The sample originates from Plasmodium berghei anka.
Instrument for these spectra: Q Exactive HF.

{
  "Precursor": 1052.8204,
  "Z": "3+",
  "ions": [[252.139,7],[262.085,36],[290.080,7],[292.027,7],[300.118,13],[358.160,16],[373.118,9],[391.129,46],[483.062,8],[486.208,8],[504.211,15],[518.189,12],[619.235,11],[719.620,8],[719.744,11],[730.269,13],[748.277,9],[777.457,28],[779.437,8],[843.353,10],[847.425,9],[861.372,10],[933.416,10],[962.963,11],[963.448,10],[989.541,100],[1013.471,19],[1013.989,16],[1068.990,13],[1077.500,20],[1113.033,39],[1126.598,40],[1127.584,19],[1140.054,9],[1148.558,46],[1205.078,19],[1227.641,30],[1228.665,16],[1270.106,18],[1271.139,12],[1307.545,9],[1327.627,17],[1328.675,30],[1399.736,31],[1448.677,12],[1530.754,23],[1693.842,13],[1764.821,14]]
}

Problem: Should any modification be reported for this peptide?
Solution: Yes, the peptide bears carbamidomethylation on C2 and carbamidomethylation on C12.

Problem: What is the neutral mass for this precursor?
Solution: A neutral mass of 3155.439 Da follows from (m/z − 1.00728) × 3.

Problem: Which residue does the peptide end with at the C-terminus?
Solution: That is arginine (R).

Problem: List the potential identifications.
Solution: TC[+57.0215]ELDELAAQTC[+57.0215]AYMATTHPDFSILAAR [0.99]

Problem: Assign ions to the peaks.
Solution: b2 (262.085), int C[+57.0215]E (290.080), int ELD (358.160), b3-H2O (373.118), b3 (391.129), b4-H2O (486.208), b4 (504.211), int C[+57.0215]ELD (518.189), b5 (619.235), b6-H2O (730.269), b6 (748.277), y7 (777.457), b7-H2O (843.353), y15 2+ (847.425), b7 (861.372), y17 2+ (962.963), y17 2+ isotope (963.448), y9 (989.541), y18 2+ (1013.471), y18 2+ isotope (1013.989), y19-NH3 2+ (1068.990), y19 2+ (1077.500), y20 2+ (1113.033), y10 (1126.598), y10 isotope (1127.584), y21-NH3 2+ (1140.054), y21 2+ (1148.558), y22 2+ (1205.078), y11 (1227.641), b23 2+ (1307.545), y12 (1328.675), y13 (1399.736), y14 (1530.754), y15 (1693.842), y16 (1764.821)

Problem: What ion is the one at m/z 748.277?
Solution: The peak at m/z 748.277 is b6: the first 6 residues (TCELDE), charge 1+.

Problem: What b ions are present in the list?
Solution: b2, b3, b4, b5, b6, b7 and b23.

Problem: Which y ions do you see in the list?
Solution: y7, y9, y10, y11, y12, y13, y14, y15, y16, y17, y18, y19, y20, y21 and y22.